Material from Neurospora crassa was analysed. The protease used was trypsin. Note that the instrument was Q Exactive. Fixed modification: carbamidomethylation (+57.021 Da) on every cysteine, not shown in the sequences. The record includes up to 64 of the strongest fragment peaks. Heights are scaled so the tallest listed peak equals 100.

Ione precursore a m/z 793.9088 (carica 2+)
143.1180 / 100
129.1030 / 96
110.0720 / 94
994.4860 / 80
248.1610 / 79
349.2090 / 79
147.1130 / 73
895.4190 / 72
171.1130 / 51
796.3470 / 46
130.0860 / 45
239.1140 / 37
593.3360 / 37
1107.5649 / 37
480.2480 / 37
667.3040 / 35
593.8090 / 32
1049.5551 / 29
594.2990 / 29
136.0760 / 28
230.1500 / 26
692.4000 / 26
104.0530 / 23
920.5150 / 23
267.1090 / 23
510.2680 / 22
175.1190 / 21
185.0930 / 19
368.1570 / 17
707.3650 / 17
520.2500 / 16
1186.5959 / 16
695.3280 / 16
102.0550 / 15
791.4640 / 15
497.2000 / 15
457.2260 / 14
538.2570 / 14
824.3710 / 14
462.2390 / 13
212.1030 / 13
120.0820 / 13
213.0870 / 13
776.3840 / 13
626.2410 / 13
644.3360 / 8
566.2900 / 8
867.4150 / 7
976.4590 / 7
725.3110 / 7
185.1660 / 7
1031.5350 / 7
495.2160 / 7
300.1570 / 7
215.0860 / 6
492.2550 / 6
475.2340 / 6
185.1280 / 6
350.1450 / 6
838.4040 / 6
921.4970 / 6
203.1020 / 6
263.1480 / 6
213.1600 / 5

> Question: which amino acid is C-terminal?
Residue: lysine (K).

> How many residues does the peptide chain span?
14 residues long.

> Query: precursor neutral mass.
Take the m/z, subtract 1.00728, multiply what remains by 2, and you get 1585.803 Da.

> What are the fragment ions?
E immonium (102.0550) | M immonium (104.0530) | H immonium (110.0720) | y1-H2O+ (129.1030) | y1-NH3+ (130.0860) | a2+ (143.1180) | y1+ (147.1130) | b2+ (171.1130) | TT-H2O internal (185.0930) | VL-CO internal (185.1660) | TT internal (203.1020) | VL internal (213.1600) | y2-H2O+ (230.1500) | TH internal (239.1140) | y2+ (248.1610) | HE internal (267.1090) | b3+ (300.1570) | y3+ (349.2090) | ETH-H2O internal (350.1450) | ETH internal (368.1570) | EEVV internal (457.2260) | y4-H2O+ (462.2390) | y4+ (480.2480) | ETHE internal (497.2000) | a5+ (510.2680) | b5-H2O+ (520.2500) | b5+ (538.2570) | y5+ (593.3360) | y10++ (593.8090) | y11++ (644.3360) | b6+ (667.3040) | y6+ (692.4000) | y7+ (791.4640) | b7+ (796.3470) | b8+ (895.4190) | y8+ (920.5150) | b9+ (994.4860) | y9-H2O+ (1031.5350) | y9+ (1049.5551) | b10+ (1107.5649)

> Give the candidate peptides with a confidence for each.
GIETHEEVVLMTTK
Estimated confidence: near certain
Also possible: none